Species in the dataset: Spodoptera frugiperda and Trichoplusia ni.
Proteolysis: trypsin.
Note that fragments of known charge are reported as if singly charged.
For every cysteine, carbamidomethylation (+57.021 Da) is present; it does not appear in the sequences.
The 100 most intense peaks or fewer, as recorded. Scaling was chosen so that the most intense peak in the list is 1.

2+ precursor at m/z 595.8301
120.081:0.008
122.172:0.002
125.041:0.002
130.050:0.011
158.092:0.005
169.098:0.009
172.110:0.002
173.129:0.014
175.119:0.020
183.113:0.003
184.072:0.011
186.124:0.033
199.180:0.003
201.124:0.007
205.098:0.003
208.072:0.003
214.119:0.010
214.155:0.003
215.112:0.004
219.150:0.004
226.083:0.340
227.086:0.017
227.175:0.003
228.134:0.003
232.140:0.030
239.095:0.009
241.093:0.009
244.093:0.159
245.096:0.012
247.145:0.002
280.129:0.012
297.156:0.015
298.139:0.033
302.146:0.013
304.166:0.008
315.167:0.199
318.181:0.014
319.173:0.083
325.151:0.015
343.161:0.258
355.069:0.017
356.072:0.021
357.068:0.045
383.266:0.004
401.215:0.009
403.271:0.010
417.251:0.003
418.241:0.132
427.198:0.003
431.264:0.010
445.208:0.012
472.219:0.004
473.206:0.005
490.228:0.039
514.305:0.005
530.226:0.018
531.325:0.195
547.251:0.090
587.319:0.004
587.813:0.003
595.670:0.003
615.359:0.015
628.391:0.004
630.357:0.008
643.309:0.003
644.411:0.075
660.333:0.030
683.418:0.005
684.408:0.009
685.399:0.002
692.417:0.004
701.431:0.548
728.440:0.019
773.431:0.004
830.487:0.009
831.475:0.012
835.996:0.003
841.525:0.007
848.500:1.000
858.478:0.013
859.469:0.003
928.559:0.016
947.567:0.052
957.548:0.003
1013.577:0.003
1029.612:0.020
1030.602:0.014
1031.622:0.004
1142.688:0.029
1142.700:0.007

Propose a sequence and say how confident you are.
[+42.0106]-SNVFGLIVSGR
Confidence: near certain, 99%

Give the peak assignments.
848.500 is y8, 701.431 is y7, 226.083 is b2-H2O, 343.161 is b3, 315.167 is a3, 531.325 is y5, 244.093 is b2, 418.241 is y4, 547.251 is b5, 319.173 is y3, 644.411 is y6, 947.567 is y9, 490.228 is b4, 186.124 is internal NV-CO, 660.333 is b6, 232.140 is y2, 175.119 is y1, 530.226 is b5-NH3, 227.086 is b2-H2O+i, 325.151 is b3-H2O, 318.181 is internal FGL, 302.146 is y3-NH3, 831.475 is y8-NH3, 245.096 is b2+i, 130.050 is b1, 214.119 is internal NV, 431.264 is internal FGLI, 830.487 is y8-H2O, 684.408 is y7-NH3, 401.215 is y4-NH3, 120.081 is imm(F), 304.166 is internal VFG, 158.092 is y1-NH3, 473.206 is b4-NH3, 683.418 is y7-H2O, 587.319 is parent-NH3²⁺, 219.150 is internal VF-CO, 472.219 is b4-H2O, 383.266 is internal GLIV, 215.112 is y2-NH3, 643.309 is b6-NH3, 205.098 is internal FG, 417.251 is internal VFGL, 199.180 is internal LI-CO, 227.175 is internal LI, 247.145 is internal VF

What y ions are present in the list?
y1, y2, y3, y4, y5, y6, y7, y8 and y9.

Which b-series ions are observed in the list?
b1, b2, b3, b4, b5 and b6.

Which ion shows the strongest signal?
At m/z 848.500: y8, corresponding to the last 8 residues (FGLIVSGR), charge 1+.

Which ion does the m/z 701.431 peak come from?
m/z 701.431, ion y7, the last 7 residues (GLIVSGR), charge 1+.